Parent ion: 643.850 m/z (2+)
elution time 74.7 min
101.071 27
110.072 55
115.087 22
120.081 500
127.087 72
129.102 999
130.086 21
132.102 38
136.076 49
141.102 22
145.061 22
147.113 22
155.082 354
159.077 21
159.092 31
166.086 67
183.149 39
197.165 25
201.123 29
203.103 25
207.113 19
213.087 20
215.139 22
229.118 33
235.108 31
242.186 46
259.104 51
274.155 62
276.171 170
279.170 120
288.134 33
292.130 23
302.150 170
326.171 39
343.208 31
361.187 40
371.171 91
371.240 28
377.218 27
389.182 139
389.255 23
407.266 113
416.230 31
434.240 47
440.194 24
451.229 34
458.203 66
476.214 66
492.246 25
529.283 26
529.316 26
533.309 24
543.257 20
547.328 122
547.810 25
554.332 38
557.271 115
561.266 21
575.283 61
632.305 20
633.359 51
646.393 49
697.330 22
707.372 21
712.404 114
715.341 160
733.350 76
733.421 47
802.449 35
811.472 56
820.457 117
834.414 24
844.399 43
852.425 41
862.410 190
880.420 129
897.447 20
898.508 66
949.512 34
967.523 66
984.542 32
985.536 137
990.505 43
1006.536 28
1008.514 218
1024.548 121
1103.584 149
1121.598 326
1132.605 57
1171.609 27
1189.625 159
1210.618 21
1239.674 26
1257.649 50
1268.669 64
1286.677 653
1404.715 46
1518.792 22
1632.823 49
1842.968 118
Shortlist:
1. PGFSSVGTFKIF	0.99
Intensity explained: 62%
Cleavages seen: 11 of 11
Neutral mass: 1285.685 Da
Termini: one end was not made by the enzyme
Peak identities: 120.081 = imm(F), 127.087 = a2, 155.082 = b2, 159.077 = internal GT, 166.086 = y1, 207.113 = internal FS-28, 235.108 = internal FS, 242.186 = internal KI, 274.155 = a3, 276.171 = internal FK, 279.170 = y2, 292.130 = internal GFS, 302.150 = b3, 361.187 = a4, 371.171 = b4-18, 377.218 = internal TFK, 389.182 = b4, 389.255 = y3-18, 407.266 = y3, 434.240 = internal GTFK, 458.203 = b5-18, 476.214 = b5, 554.332 = y4, 557.271 = b6-18, 575.283 = b6, 632.305 = b7, 712.404 = y6, 715.341 = b8-18, 733.350 = b8, 811.472 = y7, 852.425 = a9, 862.410 = b9-18, 880.420 = b9, 898.508 = y8, 967.523 = y9-18, 985.536 = y9, 990.505 = b10-18, 1008.514 = b10, 1103.584 = b11-18, 1121.598 = b11, 1132.605 = y10, 1171.609 = y11-18, 1189.625 = y11, 1286.677 = prec

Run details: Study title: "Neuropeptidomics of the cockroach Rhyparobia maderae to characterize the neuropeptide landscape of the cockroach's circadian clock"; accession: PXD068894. Sample details: organism: Rhyparobia maderae; material: brain and retrocerebral complex; health: healthy adult male; extract: 50% methanol, 1% formic acid. The sample was digested using trypsin. The instrument used was Q Exactive Plus.